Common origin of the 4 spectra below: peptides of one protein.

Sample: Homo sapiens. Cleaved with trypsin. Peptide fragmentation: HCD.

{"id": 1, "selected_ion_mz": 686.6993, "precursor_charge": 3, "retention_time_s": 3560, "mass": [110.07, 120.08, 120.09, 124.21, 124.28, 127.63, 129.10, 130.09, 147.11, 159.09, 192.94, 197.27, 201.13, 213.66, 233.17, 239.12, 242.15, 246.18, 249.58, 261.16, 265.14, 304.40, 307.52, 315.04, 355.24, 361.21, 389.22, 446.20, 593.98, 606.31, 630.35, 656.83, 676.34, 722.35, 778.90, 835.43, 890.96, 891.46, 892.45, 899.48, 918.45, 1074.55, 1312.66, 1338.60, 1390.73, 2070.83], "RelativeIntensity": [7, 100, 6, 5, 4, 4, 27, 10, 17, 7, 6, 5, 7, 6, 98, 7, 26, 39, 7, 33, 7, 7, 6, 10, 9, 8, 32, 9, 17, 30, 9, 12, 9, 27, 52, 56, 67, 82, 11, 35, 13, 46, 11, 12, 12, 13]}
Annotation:
147.11,y1
246.18,y2
361.21,y3
676.34,y5
918.45,y7
1074.55,y9
606.31,y10(2+)
1312.66,y11
656.83,y11(2+)
722.35,y12(2+)
778.90,y13(2+)
835.43,y14(2+)
899.48,y15(2+)
261.16,b2
389.22,b3
129.10,y1-H2O
130.09,y1-NH3
265.14,y4-H2O(2+)
890.96,y15-NH3(2+)
233.17,a2
239.12,int(TH)
242.15,int(LQ)
355.24,int(LQL)
110.07,imm H
120.08,imm F
159.09,imm W
891.46,y15-NH3(2+) M+1
Peptide call: FLQLLMTHGVLEEWDVK - 99%

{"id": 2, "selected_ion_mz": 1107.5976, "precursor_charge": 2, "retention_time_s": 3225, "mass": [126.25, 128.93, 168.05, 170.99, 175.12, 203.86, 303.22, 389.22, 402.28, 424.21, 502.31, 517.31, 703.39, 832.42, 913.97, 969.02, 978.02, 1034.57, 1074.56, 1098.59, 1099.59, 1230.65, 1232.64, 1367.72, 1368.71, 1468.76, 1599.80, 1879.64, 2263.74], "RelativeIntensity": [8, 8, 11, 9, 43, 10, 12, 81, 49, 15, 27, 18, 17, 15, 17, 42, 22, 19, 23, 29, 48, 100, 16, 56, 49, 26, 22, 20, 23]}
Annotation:
175.12,y1
303.22,y2
402.28,y3
517.31,y4
703.39,y5
1074.56,y8
1230.65,y10
1367.72,y11
1468.76,y12
1599.80,y13
389.22,b3
502.31,b4
1098.59,p-H2O(2+)
Peptide call: FLQLLMTHGVLEEWDVKR - 99%

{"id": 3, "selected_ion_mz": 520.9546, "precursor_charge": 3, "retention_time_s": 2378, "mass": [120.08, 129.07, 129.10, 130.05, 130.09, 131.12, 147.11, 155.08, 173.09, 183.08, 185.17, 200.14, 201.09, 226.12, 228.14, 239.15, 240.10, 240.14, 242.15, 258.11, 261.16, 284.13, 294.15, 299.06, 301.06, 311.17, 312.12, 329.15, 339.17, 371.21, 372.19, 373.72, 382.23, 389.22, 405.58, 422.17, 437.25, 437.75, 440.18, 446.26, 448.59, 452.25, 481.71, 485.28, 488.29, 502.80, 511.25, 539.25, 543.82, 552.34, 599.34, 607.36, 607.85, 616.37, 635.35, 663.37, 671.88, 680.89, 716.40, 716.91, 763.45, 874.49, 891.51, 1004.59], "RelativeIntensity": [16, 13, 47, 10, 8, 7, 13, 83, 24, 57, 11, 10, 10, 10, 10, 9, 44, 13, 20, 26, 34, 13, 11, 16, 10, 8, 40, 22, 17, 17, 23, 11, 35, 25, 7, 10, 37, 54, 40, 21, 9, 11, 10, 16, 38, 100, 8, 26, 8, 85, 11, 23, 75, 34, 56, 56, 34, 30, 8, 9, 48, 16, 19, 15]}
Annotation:
147.11,y1
261.16,y2
389.22,y3
488.29,y4
635.35,y5
763.45,y6
382.23,y6(2+)
891.51,y7
446.26,y7(2+)
1004.59,y8
502.80,y8(2+)
552.34,y9(2+)
616.37,y10(2+)
680.89,y11(2+)
716.40,y12(2+)
201.09,b2
129.10,y1-H2O
130.09,y1-NH3
371.21,y3-H2O
372.19,y3-NH3
373.72,y6-NH3(2+)
874.49,y7-NH3
437.75,y7-NH3(2+)
543.82,y9-NH3(2+)
607.85,y10-NH3(2+)
671.88,y11-H2O(2+)
183.08,b2-H2O
312.12,b3-H2O
440.18,b4-H2O
539.25,b5-H2O
173.09,a2
200.14,int(QV-CO)
228.14,int(QV)
240.10,int(EQ-H2O)
242.15,int(LQ)
258.11,int(EQ)
329.15,int(AEQ)
120.08,imm F
716.91,y12(2+) M+1
Peptide call: EAEQVLQKFVQNK - 99%

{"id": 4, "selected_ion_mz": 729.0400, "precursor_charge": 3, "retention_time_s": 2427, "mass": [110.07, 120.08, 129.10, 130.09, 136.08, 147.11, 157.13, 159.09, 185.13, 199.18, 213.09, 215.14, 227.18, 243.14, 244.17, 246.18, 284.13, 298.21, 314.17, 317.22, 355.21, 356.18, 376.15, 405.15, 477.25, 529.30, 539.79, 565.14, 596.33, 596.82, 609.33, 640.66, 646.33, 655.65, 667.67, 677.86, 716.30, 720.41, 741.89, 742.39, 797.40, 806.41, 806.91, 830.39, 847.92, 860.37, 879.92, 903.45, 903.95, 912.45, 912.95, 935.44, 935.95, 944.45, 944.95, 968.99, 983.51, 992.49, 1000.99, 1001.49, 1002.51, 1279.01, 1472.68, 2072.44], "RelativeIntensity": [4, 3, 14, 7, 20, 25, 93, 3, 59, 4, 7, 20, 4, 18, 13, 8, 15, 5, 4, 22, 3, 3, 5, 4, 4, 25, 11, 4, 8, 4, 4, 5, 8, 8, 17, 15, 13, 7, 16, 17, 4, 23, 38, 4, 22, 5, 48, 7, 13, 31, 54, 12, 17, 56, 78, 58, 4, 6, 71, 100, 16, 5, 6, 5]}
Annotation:
147.11,y1
246.18,y2
317.22,y3
529.30,y5
539.79,y9(2+)
596.33,y10(2+)
677.86,y11(2+)
741.89,y12(2+)
806.41,y13(2+)
879.92,y14(2+)
944.45,y15(2+)
1000.99,y16(2+)
667.67,y16(3+)
185.13,b2
298.21,b3
129.10,y1-H2O
130.09,y1-NH3
797.40,y13-H2O(2+)
847.92,y14-CH4SO(2+)
912.45,y15-CH4SO(2+)
935.44,y15-H2O(2+)
968.99,y16-CH4SO(2+)
157.13,a2
199.18,int(IL-CO)
213.09,int(PD)
215.14,int(LE-CO)
227.18,int(IL)
243.14,int(LE)
284.13,int(PDA)
376.15,int(YPD)
405.15,int(M(+15.99)EQ)
136.08,imm Y
742.39,y12(2+) M+1
806.91,y13(2+) M+1
912.95,y15-CH4SO(2+) M+1
944.95,y15(2+) M+1
1001.49,y16(2+) M+1
Peptide call: AILEM(+15.99)EQYIRETYPDAVK - 99%

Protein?
Non-structural maintenance of chromosomes element 1 homolog (NSMCE1, Q8WV22).

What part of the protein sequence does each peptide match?
FLQLLMTHGVLEEWDVK (18-34), FLQLLMTHGVLEEWDVKR (18-35), EAEQVLQKFVQNK (145-157), AILEMEQYIRETYPDAVK (172-189).

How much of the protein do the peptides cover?
They cover 49 of 266 residues (18%).